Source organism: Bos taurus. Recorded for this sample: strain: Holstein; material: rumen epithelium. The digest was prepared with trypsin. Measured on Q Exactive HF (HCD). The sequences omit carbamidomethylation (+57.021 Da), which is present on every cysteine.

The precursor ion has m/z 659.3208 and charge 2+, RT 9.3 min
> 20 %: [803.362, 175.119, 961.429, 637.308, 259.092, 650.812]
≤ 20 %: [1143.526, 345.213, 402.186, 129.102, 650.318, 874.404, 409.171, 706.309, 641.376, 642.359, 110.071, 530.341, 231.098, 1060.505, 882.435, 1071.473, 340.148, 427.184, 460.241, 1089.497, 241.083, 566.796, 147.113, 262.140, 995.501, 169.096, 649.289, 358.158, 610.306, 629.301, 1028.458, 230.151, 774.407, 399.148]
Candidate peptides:
- TKYEDEINKR plus a sodium ion in place of a proton (+21.982 Da), site not determined | 0.40
Assignments: 175.119 [y1] | 230.151 [b2] | 340.148 [internal DEI-H2O] | 358.158 [internal DEI] | 530.341 [y4] | 641.376 [y5-H2O] | 642.359 [y5-NH3] | 650.318 [prec-H2O 2+] | 650.812 [prec-NH3 2+] | 774.407 [y6] | 1071.473 [y8-NH3] | 1143.526 [b9]